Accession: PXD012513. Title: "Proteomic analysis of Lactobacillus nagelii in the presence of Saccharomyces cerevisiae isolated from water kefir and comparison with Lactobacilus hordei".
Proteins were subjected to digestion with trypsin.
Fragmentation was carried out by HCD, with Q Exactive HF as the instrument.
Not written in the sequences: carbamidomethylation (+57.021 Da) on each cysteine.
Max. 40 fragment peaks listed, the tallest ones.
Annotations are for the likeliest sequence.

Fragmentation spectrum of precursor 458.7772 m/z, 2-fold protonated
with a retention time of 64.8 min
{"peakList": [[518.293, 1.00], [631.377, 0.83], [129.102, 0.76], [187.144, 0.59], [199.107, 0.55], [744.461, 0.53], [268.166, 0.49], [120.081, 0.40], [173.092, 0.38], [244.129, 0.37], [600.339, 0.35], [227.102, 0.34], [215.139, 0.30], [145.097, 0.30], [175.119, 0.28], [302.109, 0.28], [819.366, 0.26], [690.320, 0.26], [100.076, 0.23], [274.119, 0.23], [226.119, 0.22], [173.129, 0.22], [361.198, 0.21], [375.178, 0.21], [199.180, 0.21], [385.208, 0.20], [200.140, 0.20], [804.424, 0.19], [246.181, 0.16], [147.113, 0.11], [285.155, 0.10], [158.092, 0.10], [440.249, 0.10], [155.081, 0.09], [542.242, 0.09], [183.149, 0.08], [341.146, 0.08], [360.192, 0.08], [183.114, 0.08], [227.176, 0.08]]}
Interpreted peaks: 147.113 -> y1, 518.293 -> y5, 631.377 -> y6, 744.461 -> y7, 173.092 -> b2, 129.102 -> y1-18, 155.081 -> b2-18, 268.166 -> b3-18, 145.097 -> a2, 285.155 -> int LGN
Peptide: ATLLGNLSK, 99%
PTMs: none; Error: +1.0 ppm; Cleavages seen: 4 of 8; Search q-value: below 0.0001